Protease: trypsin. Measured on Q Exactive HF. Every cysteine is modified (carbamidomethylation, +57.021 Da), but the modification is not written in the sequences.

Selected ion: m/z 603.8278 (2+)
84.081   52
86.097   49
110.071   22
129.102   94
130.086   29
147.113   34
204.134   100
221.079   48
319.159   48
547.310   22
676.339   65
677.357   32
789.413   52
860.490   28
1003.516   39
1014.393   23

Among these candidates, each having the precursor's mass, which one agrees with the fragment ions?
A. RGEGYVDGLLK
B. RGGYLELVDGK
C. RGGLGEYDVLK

It is B, RGGYLELVDGK. How many b and y ions does each candidate match? 1 for A, 6 for B and 1 for C.

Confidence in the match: 99%
Peak identities: 204.134 -> y2; 129.102 -> y1-H2O; 676.339 -> b6; 84.081 -> K-NH3 immonium; 789.413 -> b7; 86.097 -> L/I immonium; 319.159 -> y3; 1003.516 -> b9; 147.113 -> y1; 130.086 -> y1-NH3